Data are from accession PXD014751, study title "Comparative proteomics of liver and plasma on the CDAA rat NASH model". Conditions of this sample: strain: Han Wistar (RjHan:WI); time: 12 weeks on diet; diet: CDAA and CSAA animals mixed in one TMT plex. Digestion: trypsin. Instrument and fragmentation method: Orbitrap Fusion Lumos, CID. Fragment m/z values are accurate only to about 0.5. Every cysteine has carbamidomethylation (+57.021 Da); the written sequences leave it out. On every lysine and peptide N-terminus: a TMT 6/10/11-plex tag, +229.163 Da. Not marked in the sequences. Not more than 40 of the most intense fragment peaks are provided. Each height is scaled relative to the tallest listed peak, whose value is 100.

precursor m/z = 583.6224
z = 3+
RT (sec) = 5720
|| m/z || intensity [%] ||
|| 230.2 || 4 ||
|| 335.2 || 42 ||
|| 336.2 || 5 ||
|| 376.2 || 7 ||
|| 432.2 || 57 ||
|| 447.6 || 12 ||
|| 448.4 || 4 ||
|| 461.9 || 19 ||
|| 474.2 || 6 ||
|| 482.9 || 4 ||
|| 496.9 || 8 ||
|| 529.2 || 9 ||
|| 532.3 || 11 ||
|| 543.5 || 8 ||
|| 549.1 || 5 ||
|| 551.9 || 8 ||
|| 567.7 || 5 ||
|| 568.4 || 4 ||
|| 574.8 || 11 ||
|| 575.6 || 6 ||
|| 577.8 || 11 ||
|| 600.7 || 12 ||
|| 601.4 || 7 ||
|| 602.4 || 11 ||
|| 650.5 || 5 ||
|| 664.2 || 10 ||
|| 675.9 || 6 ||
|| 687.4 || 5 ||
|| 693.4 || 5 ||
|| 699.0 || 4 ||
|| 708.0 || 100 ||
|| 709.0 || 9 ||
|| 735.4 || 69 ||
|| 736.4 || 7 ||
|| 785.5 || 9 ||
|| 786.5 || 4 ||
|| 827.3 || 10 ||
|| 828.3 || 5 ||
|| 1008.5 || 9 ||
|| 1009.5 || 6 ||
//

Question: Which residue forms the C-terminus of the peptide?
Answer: R (arginine).

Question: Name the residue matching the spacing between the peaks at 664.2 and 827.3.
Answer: A difference of 163.1 is observed; it matches tyrosine (Y), residue mass 163.1.

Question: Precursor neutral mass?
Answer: In daltons, 1747.845, from (m/z − 1.00728) × 3.

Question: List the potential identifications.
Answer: QVITGGHYDVDCR - 0.99

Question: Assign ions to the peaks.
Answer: 335.2 -> y2, 461.9 -> b7++, 482.9 -> y7++, 532.3 -> y4-NH3, 543.5 -> b8++, 549.1 -> y4, 577.8 -> parent-H2O+++, 600.7 -> b9++, 650.5 -> b10++, 664.2 -> y5, 687.4 -> y12-H2O++, 699.0 -> b11-H2O++, 708.0 -> b11++, 785.5 -> b6, 786.5 -> b6 iso1, 827.3 -> y6, 828.3 -> y6 iso1

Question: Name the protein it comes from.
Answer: Transmembrane emp24 domain-containing protein 7 (Tmed7, D3ZTX0), residues 66 to 78 (other genes whose proteins hold it: 1).